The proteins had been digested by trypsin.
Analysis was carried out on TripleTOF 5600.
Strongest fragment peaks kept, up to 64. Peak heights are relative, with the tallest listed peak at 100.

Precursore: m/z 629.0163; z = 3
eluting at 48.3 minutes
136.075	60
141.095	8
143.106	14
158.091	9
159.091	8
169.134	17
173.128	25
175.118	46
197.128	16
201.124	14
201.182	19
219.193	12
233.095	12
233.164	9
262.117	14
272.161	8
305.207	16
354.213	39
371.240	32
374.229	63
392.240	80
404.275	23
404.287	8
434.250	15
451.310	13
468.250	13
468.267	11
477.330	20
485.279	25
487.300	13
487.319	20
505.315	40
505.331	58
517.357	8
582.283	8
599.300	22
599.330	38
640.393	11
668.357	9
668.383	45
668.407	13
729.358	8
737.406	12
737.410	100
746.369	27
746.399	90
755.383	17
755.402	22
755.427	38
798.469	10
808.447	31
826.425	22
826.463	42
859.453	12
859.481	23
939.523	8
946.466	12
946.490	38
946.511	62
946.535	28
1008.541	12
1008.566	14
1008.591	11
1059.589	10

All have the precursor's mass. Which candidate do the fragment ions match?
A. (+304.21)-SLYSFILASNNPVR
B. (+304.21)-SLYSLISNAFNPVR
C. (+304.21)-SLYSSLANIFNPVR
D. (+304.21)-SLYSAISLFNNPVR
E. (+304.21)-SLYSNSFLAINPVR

It's D: (+304.21)-SLYSAISLFNNPVR.

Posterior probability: 99%
Annotation:
175.118  y1
371.240  y3
485.279  y4
599.330  y5
746.399  y6
859.481  y7
946.511  y8
1059.589  y9
392.240  b1
505.331  b2
668.383  b3
755.427  b4
826.463  b5
158.091  y1-NH3
354.213  y3-NH3
468.250  y4-NH3
729.358  y6-NH3
487.319  b2-H2O
737.410  b4-H2O
808.447  b5-H2O
1008.566  b7-H2O
477.330  a2
640.393  a3
798.469  a5
169.134  internal PV-CO
173.128  internal IS-CO
197.128  internal PV
201.124  internal IS
262.117  internal FN
272.161  internal SAI
136.075  imm(Y)